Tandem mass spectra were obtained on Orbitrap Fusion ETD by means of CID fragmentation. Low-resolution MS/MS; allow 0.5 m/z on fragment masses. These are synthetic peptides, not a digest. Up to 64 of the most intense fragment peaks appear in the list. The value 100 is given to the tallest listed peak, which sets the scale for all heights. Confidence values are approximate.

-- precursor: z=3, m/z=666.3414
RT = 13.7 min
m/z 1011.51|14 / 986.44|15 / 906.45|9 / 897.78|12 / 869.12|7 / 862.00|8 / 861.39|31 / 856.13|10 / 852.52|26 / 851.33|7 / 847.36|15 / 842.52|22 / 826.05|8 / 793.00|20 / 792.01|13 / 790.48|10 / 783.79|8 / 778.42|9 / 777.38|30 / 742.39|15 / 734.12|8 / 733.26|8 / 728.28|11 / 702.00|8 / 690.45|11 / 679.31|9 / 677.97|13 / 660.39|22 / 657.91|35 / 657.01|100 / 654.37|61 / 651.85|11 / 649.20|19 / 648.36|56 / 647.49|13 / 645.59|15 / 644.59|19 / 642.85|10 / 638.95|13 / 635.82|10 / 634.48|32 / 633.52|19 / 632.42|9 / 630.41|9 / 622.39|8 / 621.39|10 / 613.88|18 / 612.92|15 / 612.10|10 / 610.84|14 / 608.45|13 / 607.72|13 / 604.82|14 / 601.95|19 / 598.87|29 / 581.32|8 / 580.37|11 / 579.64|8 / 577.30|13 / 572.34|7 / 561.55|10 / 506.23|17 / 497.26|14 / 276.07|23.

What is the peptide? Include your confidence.
GQQVETKSQPHSLATETR
How sure: 99%

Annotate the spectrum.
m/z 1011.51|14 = y9 / 986.44|15 = b9 / 906.45|9 = y16(2+) / 897.78|12 = ? / 869.12|7 = ? / 862.00|8 = ? / 861.39|31 = b16(2+) / 856.13|10 = ? / 852.52|26 = ? / 851.33|7 = ? / 847.36|15 = ? / 842.52|22 = y15(2+) / 826.05|8 = ? / 793.00|20 = y14(2+) / 792.01|13 = ? / 790.48|10 = ? / 783.79|8 = ? / 778.42|9 = y7 isotope / 777.38|30 = y7 / 742.39|15 = ? / 734.12|8 = ? / 733.26|8 = ? / 728.28|11 = y13(2+) / 702.00|8 = b13-H2O(2+) / 690.45|11 = y6 / 679.31|9 = ? / 677.97|13 = y12(2+) / 660.39|22 = precursor-H2O(3+) / 657.91|35 = ? / 657.01|100 = ? / 654.37|61 = b12(2+) / 651.85|11 = ? / 649.20|19 = ? / 648.36|56 = ? / 647.49|13 = ? / 645.59|15 = ? / 644.59|19 = ? / 642.85|10 = ? / 638.95|13 = ? / 635.82|10 = ? / 634.48|32 = ? / 633.52|19 = ? / 632.42|9 = ? / 630.41|9 = ? / 622.39|8 = ? / 621.39|10 = ? / 613.88|18 = y11(2+) / 612.92|15 = ? / 612.10|10 = ? / 610.84|14 = b11(2+) / 608.45|13 = ? / 607.72|13 = ? / 604.82|14 = y16(3+) or y11-H2O(2+) / 601.95|19 = ? / 598.87|29 = ? / 581.32|8 = ? / 580.37|11 = ? / 579.64|8 = ? / 577.30|13 = y5 / 572.34|7 = ? / 561.55|10 = ? / 506.23|17 = y4 / 497.26|14 = ? / 276.07|23 = y2.